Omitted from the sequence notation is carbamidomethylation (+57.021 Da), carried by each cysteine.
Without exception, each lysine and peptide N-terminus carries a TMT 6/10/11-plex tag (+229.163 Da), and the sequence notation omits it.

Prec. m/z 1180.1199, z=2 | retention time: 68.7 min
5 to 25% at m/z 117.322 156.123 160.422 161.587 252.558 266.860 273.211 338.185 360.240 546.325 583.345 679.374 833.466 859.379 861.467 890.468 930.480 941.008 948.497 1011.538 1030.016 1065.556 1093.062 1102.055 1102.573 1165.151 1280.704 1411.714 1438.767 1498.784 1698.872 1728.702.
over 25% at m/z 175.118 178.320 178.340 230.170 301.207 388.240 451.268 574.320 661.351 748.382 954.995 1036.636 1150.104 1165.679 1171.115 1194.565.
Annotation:
* 175.118 = y1+ +R
* 338.185 = y2+ +Y
* 451.268 = y3+ +L
* 679.374 = y5+ +VE
* 1036.636 = y6+ +K
* 1165.679 = y7+ +E
* 1280.704 = y8+ +D
* 1498.784 = y10+ +SM
* 1698.872 = y12+ +SL
* 1030.016 = y15++ +SWS
* 301.207 = b1+ +A
* 388.240 = b2+ +S
* 574.320 = b3+ +W
* 661.351 = b4+ +S
* 748.382 = b5+ +S
* 861.467 = b6+ +L
* 948.497 = b7+ +S
* 1194.565 = b9+ +MD
* 890.468 = b12++ +EKV
* 954.995 = b13++ +E
* 1011.538 = b14++ +L
* 1093.062 = b15++ +Y
* 930.480 = b7-H2O+
* 273.211 = a1+
* 360.240 = a2+
* 546.325 = a3+
* 833.466 = a6+
* 1171.115 = precursor-H2O++
* 230.170 = intact tag
Interpretation: ASWSSLSMDEKVELYR
Reliability: secure, 99%
Other contenders: none
Modified residues: only the fixed ones
Formula: C99[13C]8H169N23[15N]2O32S
Precursor error: -1.8 ppm
Share of listed intensity explained: 73%
Bonds covered: 15 of 15
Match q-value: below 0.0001
Species: Homo sapiens
Order not shown by the fragments: none

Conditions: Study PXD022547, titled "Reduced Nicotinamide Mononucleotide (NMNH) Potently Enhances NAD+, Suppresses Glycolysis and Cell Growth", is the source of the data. Organism: Homo sapiens. The sample: material: cultured cells. Enzyme used for proteolysis: trypsin. Acquired on Orbitrap Fusion Lumos with HCD.